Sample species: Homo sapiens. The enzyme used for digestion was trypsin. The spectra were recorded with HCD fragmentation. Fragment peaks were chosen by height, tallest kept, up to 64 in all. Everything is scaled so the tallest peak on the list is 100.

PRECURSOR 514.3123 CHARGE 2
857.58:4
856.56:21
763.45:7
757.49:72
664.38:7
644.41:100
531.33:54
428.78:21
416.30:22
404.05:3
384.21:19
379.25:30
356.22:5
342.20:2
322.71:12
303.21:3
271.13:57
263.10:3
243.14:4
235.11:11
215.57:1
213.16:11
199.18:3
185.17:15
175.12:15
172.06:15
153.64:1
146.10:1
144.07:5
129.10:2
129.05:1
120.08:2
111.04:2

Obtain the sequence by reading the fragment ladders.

From precursor m/z 514.3123 and charge 2+, the neutral mass comes to 1026.610 Da.

y ions: C-terminus first, starting mass water plus a proton (19.018):
y1 175.12: +156.10 = R
y2 303.21: +128.09 = K
y3 416.30: +113.09 = L/I
y4 531.33: +115.03 = D
y5 644.41: +113.08 = L/I
y6 757.49: +113.08 = L/I
y7 856.56: +99.07 = V
Final y -> MH+: 171.06 = a mass that would fit G + N

b ions, from the N-terminus, starting at a proton (1.007):
b 172.06: +171.05 = a mass that would fit G + N
b 271.13: +99.07 = V
b 384.21: +113.08 = L/I

The steps fix <gap 171.05>VLLDLKR, where a mass stands for residues that they leave open. I and L are not distinguished.

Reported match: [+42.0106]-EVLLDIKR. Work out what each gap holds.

[+42.0106]-E weighs 171.053, for the gap of 171.05.
Its calculated mass is 1026.607 Da, and the precursor gives 1026.610.

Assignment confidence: 99%
Assigned peaks: y(1) +R at 175.12 | y(2) +K at 303.21 | y(3) +I at 416.30 | y(4) +D at 531.33 | y(5) +L at 644.41 | y(5) 2+ at 322.71 | y(6) +L at 757.49 | y(6) 2+ at 379.25 | y(7) +V at 856.56 | y(7) 2+ at 428.78 | b(1) +[+42.0106]-E at 172.06 | b(2) +V at 271.13 | b(3) +L at 384.21 | a(1) at 144.07 | a(2) at 243.14 | a(3) at 356.22 | int(VL-CO) at 185.17 | int(VL) at 213.16 | int(LLD) at 342.20